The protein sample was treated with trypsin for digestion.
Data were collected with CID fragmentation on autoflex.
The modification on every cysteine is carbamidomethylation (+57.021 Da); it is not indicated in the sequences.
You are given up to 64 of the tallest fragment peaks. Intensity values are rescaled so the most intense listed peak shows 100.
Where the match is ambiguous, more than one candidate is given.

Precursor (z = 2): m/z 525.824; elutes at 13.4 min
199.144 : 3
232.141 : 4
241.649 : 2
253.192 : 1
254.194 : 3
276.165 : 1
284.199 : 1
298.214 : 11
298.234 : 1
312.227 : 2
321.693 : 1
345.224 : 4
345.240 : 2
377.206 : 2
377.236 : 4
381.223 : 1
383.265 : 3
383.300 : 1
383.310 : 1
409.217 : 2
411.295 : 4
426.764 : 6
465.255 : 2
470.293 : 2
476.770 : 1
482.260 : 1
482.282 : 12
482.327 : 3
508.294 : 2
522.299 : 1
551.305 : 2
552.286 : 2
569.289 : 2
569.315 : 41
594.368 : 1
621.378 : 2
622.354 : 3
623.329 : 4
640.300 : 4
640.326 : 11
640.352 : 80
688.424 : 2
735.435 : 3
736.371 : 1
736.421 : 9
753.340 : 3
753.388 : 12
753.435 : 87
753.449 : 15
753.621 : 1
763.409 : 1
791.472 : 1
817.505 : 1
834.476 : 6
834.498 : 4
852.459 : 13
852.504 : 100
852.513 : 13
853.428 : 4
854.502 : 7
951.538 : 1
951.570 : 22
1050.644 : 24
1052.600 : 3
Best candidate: VVVLASHLGR, confident, 99%
Bond coverage: 8 of 9
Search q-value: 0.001
Ion assignments: 199.144 = b2 | 232.141 = y2 | 284.199 = VLA internal | 298.214 = b3 | 312.227 = VVL internal | 345.224 = y3 | 383.265 = VVLA internal | 383.300 = a4 | 409.217 = LASH internal | 411.295 = b4 | 465.255 = y4-NH3 | 482.282 = y4 | 551.305 = y5-H2O | 552.286 = y5-NH3 | 569.315 = y5 | 623.329 = y6-NH3 | 640.352 = y6 | 753.435 = y7 | 834.498 = y8-H2O | 852.504 = y8 | 951.570 = y9 | 1050.644 = parent